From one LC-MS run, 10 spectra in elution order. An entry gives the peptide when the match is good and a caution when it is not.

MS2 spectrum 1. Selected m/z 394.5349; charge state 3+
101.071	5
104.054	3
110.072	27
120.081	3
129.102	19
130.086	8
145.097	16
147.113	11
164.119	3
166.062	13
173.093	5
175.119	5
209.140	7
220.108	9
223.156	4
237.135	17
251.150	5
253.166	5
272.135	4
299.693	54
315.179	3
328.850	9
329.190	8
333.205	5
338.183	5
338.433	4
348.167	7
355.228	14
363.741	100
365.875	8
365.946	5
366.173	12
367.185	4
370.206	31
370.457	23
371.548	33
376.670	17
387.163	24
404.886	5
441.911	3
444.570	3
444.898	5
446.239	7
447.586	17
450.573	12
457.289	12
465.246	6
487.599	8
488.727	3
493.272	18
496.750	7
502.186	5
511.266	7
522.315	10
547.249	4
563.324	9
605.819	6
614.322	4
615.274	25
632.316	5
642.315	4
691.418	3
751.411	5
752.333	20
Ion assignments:
175.12 → y1
522.32 → y4
173.09 → b2
367.19 → y6-NH3++
145.10 → a2
101.07 → imm Q
104.05 → imm M
110.07 → imm H
Peptide: TAQMNNPHLR (0.90)
Theoretical neutral mass: 1180.5771 Da
Share of listed intensity explained: 10%
Taxon: Methanococcus maripaludis
Precursor neutral mass: 1180.583 Da
Order not shown by the fragments: T1-A2, Q3-N6, P7-L9

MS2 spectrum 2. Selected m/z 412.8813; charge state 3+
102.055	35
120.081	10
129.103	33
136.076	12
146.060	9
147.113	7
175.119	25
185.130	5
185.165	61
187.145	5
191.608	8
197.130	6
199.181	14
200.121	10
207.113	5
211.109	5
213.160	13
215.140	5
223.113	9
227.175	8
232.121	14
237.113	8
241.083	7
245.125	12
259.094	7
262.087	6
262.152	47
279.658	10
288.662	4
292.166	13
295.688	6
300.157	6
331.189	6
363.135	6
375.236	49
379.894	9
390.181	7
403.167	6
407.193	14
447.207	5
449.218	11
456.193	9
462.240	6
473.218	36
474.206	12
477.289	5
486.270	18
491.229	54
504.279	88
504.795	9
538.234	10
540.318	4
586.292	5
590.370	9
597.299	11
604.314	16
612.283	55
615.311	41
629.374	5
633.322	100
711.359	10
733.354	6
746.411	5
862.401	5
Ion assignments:
175.12 → y1
262.15 → y2
375.24 → y3
504.28 → y4
633.32 → y5
746.41 → y6
390.18 → b3
491.23 → b4
604.31 → b5
733.35 → b6
862.40 → b7
245.13 → y2-NH3
486.27 → y4-H2O
615.31 → y5-H2O
473.22 → b4-H2O
474.21 → b4-NH3
237.11 → b4-H2O++
540.32 → b5-CH4SO
187.15 → TL-CO internal
197.13 → TL-H2O internal
215.14 → TL internal
241.08 → EE-H2O internal
259.09 → EE internal
262.09 → NM[Oxidation] internal
363.14 → NM[Oxidation]T internal
102.06 → imm E
Peptide: KNM[Oxidation]TLEELSR (0.50) / KNM[Oxidation]TIEELSR (0.50)
Mass alone cannot separate the I and L versions.
Precursor neutral mass: 1235.622 Da

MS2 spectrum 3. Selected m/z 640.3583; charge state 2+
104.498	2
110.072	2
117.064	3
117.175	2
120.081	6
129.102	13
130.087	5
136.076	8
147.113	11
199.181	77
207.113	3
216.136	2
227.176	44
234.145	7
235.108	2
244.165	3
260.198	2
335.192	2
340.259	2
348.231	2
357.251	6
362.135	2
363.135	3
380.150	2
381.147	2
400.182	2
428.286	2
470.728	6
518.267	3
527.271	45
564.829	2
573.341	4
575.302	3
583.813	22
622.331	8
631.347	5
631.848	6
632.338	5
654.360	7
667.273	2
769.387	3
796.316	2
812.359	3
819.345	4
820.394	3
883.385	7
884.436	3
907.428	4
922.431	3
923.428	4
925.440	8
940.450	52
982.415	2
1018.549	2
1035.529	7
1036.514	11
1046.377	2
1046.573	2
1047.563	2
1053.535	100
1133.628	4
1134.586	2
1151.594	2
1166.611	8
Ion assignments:
147.11 → y1
234.15 → y2
335.19 → y3
654.36 → y5
769.39 → y6
940.45 → y8
470.73 → y8++
1053.54 → y9
527.27 → y9++
1166.61 → y10
583.81 → y10++
227.18 → b2
340.26 → b3
1046.57 → b9
129.10 → y1-H2O
130.09 → y1-NH3
216.14 → y2-H2O
922.43 → y8-H2O
923.43 → y8-NH3
1035.53 → y9-H2O
1036.51 → y9-NH3
518.27 → y9-H2O++
575.30 → y10-NH3++
199.18 → a2
631.35 → p-H2O++
631.85 → p-NH3++
400.18 → LGND internal
136.08 → imm Y
Peptide: IILGNDRYTSK (0.99)
Theoretical neutral mass: 1278.6932 Da
Share of listed intensity explained: 80%
Taxon: Methanococcus maripaludis
Precursor neutral mass: 1278.702 Da
Order not shown by the fragments: G4-N5, R7-Y8

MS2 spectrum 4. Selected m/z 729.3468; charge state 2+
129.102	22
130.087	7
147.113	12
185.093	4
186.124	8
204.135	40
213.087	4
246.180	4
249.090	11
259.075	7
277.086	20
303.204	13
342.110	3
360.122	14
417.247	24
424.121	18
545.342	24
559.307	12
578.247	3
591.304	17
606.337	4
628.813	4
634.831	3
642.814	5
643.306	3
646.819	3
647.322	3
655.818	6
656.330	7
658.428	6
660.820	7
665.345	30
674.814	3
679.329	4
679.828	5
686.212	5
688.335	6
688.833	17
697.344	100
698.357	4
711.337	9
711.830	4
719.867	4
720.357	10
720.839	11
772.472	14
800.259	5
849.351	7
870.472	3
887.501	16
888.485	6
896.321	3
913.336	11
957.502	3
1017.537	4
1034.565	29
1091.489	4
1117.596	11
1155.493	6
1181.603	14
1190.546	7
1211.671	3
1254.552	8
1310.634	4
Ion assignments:
147.11 → y1
204.14 → y2
303.20 → y3
417.25 → y4
545.34 → y5
658.43 → y6
772.47 → y7
887.50 → y8
1034.57 → y9
1181.60 → y10
591.30 → y10++
1310.63 → y11
655.82 → y11++
277.09 → b2
424.12 → b3
686.21 → b5
800.26 → b6
913.34 → b7
1155.49 → b9
578.25 → b9++
1254.55 → b10
129.10 → y1-H2O
130.09 → y1-NH3
186.12 → y2-H2O
870.47 → y8-NH3
1017.54 → y9-NH3
1117.60 → y10-CH4SO
559.31 → y10-CH4SO++
646.82 → y11-H2O++
647.32 → y11-NH3++
213.09 → b2-CH4SO
259.08 → b2-H2O
360.12 → b3-CH4SO
849.35 → b7-CH4SO
896.32 → b7-NH3
1091.49 → b9-CH4SO
1190.55 → b10-CH4SO
249.09 → a2
697.34 → p-CH4SO++
720.84 → p-NH3++
Peptide: M[Oxidation]EM[Oxidation]FDNIKNVGK (0.99)
Theoretical neutral mass: 1456.6690 Da
Share of listed intensity explained: 78%
Taxon: Methanococcus maripaludis
Precursor neutral mass: 1456.679 Da
Order not shown by the fragments: none

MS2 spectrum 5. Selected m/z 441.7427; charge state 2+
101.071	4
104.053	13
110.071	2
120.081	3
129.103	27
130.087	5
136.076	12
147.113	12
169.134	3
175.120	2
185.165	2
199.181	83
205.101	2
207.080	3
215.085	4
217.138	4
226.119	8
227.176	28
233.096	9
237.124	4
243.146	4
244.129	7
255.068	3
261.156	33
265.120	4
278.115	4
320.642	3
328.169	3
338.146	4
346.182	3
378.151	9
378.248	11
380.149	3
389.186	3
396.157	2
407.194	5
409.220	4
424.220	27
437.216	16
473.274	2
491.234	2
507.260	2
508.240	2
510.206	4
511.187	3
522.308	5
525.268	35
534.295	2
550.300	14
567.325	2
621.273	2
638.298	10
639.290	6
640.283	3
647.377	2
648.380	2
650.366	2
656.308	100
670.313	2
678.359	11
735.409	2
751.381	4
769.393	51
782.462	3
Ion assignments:
147.11 → y1
261.16 → y2
424.22 → y3
525.27 → y4
656.31 → y5
769.39 → y6
227.18 → b2
129.10 → y1-H2O
130.09 → y1-NH3
243.15 → y2-H2O
244.13 → y2-NH3
407.19 → y3-NH3
507.26 → y4-H2O
508.24 → y4-NH3
638.30 → y5-H2O
751.38 → y6-H2O
199.18 → a2
205.10 → MT-CO internal
215.09 → MT-H2O internal
233.10 → MT internal
237.12 → TY-CO internal
265.12 → TY internal
278.12 → YN internal
328.17 → LMT-H2O internal
346.18 → LMT internal
378.15 → MTY-H2O internal
396.16 → MTY internal
510.21 → MTYN internal
104.05 → imm M
136.08 → imm Y
Peptide: ILMTYNK (0.99)
Theoretical neutral mass: 881.4681 Da
Share of listed intensity explained: 78%
Taxon: Methanococcus maripaludis
Precursor neutral mass: 881.471 Da
Order not shown by the fragments: none

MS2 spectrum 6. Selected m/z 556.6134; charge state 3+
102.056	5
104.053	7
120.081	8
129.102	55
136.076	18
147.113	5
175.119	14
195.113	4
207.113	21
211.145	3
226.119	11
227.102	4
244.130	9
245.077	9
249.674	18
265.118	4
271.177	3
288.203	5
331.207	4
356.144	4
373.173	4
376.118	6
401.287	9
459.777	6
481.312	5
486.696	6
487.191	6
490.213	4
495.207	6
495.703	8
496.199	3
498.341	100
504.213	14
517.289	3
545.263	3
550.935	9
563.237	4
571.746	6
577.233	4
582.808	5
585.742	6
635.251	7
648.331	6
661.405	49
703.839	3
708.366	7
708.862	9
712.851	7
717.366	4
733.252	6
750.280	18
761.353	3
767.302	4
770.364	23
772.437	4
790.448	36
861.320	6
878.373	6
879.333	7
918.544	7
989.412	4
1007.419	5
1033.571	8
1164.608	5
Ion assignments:
175.12 → y1
288.20 → y2
401.29 → y3
498.34 → y4
249.67 → y4++
661.41 → y5
331.21 → y5++
790.45 → y6
918.54 → y7
459.78 → y7++
1033.57 → y8
517.29 → y8++
1164.61 → y9
582.81 → y9++
648.33 → y10++
712.85 → y11++
770.36 → y12++
244.13 → b2
373.17 → b3
504.21 → b4
635.25 → b5
750.28 → b6
878.37 → b7
1007.42 → b8
585.74 → b9++
271.18 → y2-NH3
481.31 → y4-NH3
772.44 → y6-H2O
703.84 → y11-H2O++
761.35 → y12-H2O++
226.12 → b2-H2O
227.10 → b2-NH3
356.14 → b3-NH3
487.19 → b4-NH3
733.25 → b6-NH3
989.41 → b8-H2O
495.21 → b8-H2O++
495.70 → b8-NH3++
577.23 → b9-NH3++
550.94 → p-NH3+++
211.15 → PI internal
245.08 → DE internal
376.12 → DEM internal
102.06 → imm E
104.05 → imm M
136.08 → imm Y
Peptide: KDEMMDKEYPIIR (0.99)
Theoretical neutral mass: 1666.8059 Da
Share of listed intensity explained: 76%
Taxon: Methanococcus maripaludis
Precursor neutral mass: 1666.818 Da
Order not shown by the fragments: none

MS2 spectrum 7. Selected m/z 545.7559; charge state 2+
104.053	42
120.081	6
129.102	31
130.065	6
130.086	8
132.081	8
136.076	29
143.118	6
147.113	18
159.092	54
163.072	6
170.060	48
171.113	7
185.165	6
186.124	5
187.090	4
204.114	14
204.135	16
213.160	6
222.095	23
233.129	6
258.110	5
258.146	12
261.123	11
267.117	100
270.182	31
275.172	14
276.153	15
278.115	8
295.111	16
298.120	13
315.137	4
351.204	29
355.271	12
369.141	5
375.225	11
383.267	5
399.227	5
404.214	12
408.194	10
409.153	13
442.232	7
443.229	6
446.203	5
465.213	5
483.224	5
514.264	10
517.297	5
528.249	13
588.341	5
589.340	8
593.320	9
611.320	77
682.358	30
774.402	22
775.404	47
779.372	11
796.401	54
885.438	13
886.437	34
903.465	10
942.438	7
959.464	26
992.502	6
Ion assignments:
147.11 → y1
204.14 → y2
351.20 → y3
514.26 → y4
611.32 → y5
682.36 → y6
796.40 → y7
959.46 → y8
295.11 → b2
409.15 → b3
129.10 → y1-H2O
130.09 → y1-NH3
186.12 → y2-H2O
779.37 → y7-NH3
942.44 → y8-NH3
267.12 → a2
233.13 → PY-CO internal
261.12 → PY internal
278.12 → YN internal
408.19 → PYF internal
446.20 → YNAP internal
465.21 → PYFG internal
104.05 → imm M
120.08 → imm F
136.08 → imm Y
Peptide: MYNAPYFGK (0.99)
Theoretical neutral mass: 1089.4954 Da
Share of listed intensity explained: 52%
Precursor neutral mass: 1089.497 Da
Order not shown by the fragments: none

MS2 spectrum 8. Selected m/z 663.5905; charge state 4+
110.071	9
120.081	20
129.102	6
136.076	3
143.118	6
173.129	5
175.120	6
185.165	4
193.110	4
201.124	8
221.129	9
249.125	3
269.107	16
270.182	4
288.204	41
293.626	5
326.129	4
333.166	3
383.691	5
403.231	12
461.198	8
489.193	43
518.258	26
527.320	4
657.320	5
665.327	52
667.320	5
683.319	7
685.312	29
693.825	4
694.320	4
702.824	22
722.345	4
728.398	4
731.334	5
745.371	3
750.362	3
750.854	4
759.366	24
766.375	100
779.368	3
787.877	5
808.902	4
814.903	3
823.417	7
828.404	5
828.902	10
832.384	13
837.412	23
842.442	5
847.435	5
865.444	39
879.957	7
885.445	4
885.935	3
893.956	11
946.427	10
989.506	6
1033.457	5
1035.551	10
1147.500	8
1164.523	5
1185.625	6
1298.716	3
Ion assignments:
175.12 → y1
288.20 → y2
403.23 → y3
518.26 → y4
665.33 → y5
333.17 → y5++
766.38 → y6
383.69 → y6++
865.44 → y7
1035.55 → y9
269.11 → b2
326.13 → b3
489.19 → b4
293.63 → b5++
685.31 → b6
832.38 → b7
946.43 → b8
1033.46 → b9
1147.50 → b10
702.82 → b12++
759.37 → b13++
808.90 → b14++
837.41 → b15++
893.96 → b16++
847.44 → y7-H2O
693.83 → b12-H2O++
750.85 → b13-NH3++
828.40 → b15-H2O++
828.90 → b15-NH3++
885.45 → b16-NH3++
461.20 → a4
657.32 → a6
173.13 → VT-CO internal
201.12 → VT internal
221.13 → TF-CO internal
249.13 → TF internal
270.18 → LVG internal
110.07 → imm H
120.08 → imm F
136.08 → imm Y
694.32 → b12-H2O++ isotope
Peptide: HMGYPVFNSNKELVGIVTFDDLR (0.99)
Theoretical neutral mass: 2650.3214 Da
Share of listed intensity explained: 85%
Taxon: Methanococcus maripaludis
Precursor neutral mass: 2650.333 Da
Order not shown by the fragments: H1-M2, K11-E12

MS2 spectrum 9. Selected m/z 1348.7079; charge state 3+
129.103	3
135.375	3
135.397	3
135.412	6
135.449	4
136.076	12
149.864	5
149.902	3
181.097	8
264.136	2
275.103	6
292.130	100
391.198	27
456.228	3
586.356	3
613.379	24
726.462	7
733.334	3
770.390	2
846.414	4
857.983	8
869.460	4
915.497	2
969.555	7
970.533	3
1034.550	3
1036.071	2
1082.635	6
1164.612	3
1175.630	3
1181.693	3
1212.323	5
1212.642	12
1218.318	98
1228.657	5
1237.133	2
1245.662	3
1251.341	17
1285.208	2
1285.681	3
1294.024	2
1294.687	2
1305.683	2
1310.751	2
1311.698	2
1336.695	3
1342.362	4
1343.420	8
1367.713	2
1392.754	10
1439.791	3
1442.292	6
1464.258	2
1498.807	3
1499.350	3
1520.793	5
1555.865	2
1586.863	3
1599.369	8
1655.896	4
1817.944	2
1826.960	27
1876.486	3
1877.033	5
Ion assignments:
613.38 → y5
726.46 → y6
970.53 → y8
292.13 → b2
391.20 → b3
733.33 → b7
846.41 → b8
129.10 → y1-H2O
275.10 → b2-NH3
1826.96 → b17-H2O
264.14 → a2
456.23 → PGGML internal
136.08 → imm Y
Peptide: YQVPGGMLSNLVSQLKEQGALDKFEEVLDEIPNVRK (0.60) / another sequence or form (0.40)
Precursor neutral mass: 4043.102 Da

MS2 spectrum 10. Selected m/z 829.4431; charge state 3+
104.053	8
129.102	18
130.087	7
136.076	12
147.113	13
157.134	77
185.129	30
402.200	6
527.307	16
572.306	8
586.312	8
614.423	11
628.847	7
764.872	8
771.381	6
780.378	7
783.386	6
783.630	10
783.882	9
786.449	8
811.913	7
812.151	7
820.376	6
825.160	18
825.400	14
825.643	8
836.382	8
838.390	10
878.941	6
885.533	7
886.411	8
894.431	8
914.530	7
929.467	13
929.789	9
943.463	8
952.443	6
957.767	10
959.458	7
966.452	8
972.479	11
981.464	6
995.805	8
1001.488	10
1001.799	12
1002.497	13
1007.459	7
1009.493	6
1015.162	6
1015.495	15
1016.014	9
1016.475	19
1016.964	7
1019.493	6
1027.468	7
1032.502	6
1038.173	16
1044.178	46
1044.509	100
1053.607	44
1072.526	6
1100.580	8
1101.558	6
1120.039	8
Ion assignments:
786.45 → y6
1053.61 → y9
527.31 → y9++
402.20 → b4
104.05 → imm M
Peptide: SSNIIALIDMM[Oxidation]EVPAVQLQEIR (0.30) / SSNIIALIDM[Oxidation]MEVPAVQLQEIR (0.30) / another sequence or form (0.40)
Same sequence; the site is what is uncertain.
Precursor neutral mass: 2485.307 Da

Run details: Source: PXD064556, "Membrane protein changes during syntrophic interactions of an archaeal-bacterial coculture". The study's record names Nitratidesulfovibrio vulgaris str. Hildenborough and Methanococcus maripaludis S2. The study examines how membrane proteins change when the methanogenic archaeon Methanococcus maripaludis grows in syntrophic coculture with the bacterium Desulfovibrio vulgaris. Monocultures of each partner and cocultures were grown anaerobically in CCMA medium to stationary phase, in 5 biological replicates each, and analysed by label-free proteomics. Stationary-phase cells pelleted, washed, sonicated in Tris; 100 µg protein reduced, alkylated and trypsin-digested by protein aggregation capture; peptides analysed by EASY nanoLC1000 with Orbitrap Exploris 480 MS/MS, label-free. Conditions of this sample: treatment: monoculture; material: whole cells; medium: CCMA medium, anaerobic, 37 °C; time: stationary phase. Protein digestion was performed with trypsin. Mass spectrometer: Orbitrap Exploris 480. Fragmentation method: HCD.